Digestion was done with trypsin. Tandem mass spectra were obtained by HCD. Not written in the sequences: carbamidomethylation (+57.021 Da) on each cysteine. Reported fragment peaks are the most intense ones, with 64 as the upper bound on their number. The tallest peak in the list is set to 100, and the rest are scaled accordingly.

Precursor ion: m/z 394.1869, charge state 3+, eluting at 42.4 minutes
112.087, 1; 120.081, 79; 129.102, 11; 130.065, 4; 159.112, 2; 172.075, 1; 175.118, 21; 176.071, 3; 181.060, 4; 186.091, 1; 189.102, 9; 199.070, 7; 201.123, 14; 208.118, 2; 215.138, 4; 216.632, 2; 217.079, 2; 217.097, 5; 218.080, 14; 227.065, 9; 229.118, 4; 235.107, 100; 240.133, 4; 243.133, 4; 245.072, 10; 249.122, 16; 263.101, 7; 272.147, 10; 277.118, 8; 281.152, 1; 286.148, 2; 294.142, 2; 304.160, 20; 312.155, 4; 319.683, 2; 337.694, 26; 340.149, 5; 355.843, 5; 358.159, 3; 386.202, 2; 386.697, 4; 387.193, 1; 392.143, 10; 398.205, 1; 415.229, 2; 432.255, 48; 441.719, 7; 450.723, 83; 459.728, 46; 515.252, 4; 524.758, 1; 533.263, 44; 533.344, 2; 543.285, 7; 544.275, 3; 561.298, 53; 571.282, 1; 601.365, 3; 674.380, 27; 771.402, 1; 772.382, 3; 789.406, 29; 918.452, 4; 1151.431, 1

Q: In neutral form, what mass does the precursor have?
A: The neutral mass is 1179.539 Da, from (m/z − 1.00728) × 3.

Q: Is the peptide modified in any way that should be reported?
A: Yes. Modification entry: deamidation on N1.

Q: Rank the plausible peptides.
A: N[+0.9840]FEDLEKER, 0.99

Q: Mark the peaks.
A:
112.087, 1 imm. R-NH3; 120.081, 79 imm. F; 129.102, 11 none; 130.065, 4 none; 159.112, 2 none; 172.075, 1 none; 175.118, 21 y1; 176.071, 3 none; 181.060, 4 none; 186.091, 1 none; 189.102, 9 none; 199.070, 7 none; 201.123, 14 int(DL-CO); 208.118, 2 y3-NH3++; 215.138, 4 int(LE-CO); 216.632, 2 y3++; 217.079, 2 none; 217.097, 5 none; 218.080, 14 none; 227.065, 9 none; 229.118, 4 int(DL); 235.107, 100 a2; 240.133, 4 none; 243.133, 4 int(LE); 245.072, 10 none; 249.122, 16 int(FE-CO); 263.101, 7 b2; 272.147, 10 y4-H2O++; 277.118, 8 int(FE); 281.152, 1 y4++; 286.148, 2 y2-H2O; 294.142, 2 none; 304.160, 20 y2; 312.155, 4 none; 319.683, 2 none; 337.694, 26 y5++; 340.149, 5 int(EDL-H2O); 355.843, 5 y8+++; 358.159, 3 int(EDL); 386.202, 2 y6-H2O++; 386.697, 4 y6-NH3++; 387.193, 1 none; 392.143, 10 b3; 398.205, 1 none; 415.229, 2 y3-NH3; 432.255, 48 y3; 441.719, 7 none; 450.723, 83 y7-H2O++; 459.728, 46 y7++; 515.252, 4 none; 524.758, 1 none; 533.263, 44 y8++; 533.344, 2 none; 543.285, 7 y4-H2O; 544.275, 3 y4-NH3; 561.298, 53 y4; 571.282, 1 none; 601.365, 3 none; 674.380, 27 y5; 771.402, 1 y6-H2O; 772.382, 3 y6-NH3; 789.406, 29 y6; 918.452, 4 y7; 1151.431, 1 none